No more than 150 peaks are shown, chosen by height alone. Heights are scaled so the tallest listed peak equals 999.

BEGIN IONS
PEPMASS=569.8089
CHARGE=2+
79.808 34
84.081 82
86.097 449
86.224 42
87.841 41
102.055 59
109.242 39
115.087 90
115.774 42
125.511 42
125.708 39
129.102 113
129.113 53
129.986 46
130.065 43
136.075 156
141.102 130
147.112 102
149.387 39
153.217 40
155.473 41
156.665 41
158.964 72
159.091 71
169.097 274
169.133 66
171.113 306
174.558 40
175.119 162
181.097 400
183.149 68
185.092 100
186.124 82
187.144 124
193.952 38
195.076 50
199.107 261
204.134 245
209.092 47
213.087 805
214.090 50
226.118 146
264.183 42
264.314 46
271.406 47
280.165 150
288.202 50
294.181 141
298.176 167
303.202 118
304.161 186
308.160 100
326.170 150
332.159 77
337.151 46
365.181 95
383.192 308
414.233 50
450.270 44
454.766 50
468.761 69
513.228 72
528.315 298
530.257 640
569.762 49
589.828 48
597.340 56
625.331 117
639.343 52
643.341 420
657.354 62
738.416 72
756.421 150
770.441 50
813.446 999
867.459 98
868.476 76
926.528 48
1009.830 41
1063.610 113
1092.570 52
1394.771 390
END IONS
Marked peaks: 175.119 (y1 +R) | 304.161 (y2 +E) | 530.257 (y4 +PE) | 643.341 (y5 +L) | 756.421 (y6 +L) | 813.446 (y7 +G) | 926.528 (y8 +I) | 213.087 (b2 +[Delta:H(2)C(2)]-EG) | 326.170 (b3 +I) | 383.192 (b4 +G) | 513.228 (y4-17) | 625.331 (y5-18) | 738.416 (y6-18) | 454.766 (y8-18^2+) | 195.076 (b2-18) | 308.160 (b3-18) | 365.181 (b4-18) | 185.092 (a2) | 298.176 (a3) | 171.113 (GI internal) | 86.097 (imm(L/I)) | 102.055 (imm(E)) | 129.113 (imm(R)) | 214.090 (b2 M+1)
Top hit: [Delta:H(2)C(2)]-EGIGLLPEER
Probability correct: 0.85
Theoretical neutral mass: 1137.6030 Da; Intensity explained: 51%; Bond coverage: 7 of 9; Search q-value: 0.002; From protein: Uncharacterized protein (NCAV_0488, A0A2K5APV6); Location: 74-83; Order taken from the database: E1-G2, P7-E8

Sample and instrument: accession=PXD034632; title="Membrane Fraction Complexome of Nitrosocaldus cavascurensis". Sample species: Candidatus Nitrosocaldus cavascurensis. The sample: material: cell membrane fraction; medium: freshwater medium with 1 mM ammonium chloride and 1 mM pyruvate; setting: bioreactor batch culture at 68 °C, pH 7.0; extract: n-dodecyl-beta-D-maltoside solubilized membrane proteins, blue-native PAGE gel bands. The proteins underwent trypsin digestion. Note that the instrument was Q Exactive HF. Charge deconvolution was applied to those fragments whose charge was readable.